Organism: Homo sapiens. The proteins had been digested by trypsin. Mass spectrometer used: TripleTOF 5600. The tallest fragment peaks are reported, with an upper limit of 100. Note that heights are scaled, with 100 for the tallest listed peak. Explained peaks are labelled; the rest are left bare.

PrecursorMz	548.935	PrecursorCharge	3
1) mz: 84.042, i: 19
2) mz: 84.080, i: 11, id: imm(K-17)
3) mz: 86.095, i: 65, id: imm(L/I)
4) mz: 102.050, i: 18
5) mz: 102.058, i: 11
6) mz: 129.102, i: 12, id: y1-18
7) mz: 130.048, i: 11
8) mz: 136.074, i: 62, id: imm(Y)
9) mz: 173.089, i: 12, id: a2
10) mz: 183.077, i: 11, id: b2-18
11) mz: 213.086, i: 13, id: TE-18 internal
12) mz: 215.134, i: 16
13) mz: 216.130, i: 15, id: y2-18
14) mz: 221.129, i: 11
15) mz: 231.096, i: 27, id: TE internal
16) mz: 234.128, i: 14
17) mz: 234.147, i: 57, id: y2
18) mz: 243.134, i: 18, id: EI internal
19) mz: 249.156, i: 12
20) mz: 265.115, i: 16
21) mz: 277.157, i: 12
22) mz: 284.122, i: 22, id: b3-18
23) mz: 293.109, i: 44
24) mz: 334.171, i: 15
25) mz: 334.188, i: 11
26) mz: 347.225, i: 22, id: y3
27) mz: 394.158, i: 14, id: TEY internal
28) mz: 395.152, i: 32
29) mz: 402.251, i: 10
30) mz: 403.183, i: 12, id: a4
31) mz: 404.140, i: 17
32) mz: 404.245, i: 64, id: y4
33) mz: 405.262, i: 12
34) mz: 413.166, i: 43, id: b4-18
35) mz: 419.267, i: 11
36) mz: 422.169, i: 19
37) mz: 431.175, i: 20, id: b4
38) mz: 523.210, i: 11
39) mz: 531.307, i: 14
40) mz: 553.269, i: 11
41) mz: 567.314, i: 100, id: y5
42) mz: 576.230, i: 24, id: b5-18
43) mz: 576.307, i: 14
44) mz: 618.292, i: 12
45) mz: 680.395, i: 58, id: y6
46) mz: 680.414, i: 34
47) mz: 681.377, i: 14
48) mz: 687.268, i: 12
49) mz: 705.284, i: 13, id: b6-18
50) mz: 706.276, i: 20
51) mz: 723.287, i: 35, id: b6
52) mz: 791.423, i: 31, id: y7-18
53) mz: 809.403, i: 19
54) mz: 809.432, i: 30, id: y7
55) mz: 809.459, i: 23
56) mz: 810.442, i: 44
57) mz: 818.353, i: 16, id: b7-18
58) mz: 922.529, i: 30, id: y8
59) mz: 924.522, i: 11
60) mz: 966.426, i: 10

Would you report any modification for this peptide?
Negative.

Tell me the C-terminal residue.
That is lysine (K).

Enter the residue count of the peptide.
14 residues.

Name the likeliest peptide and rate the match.
EATEYEIELYGISK
How sure: secure, 98%
Close rivals: none close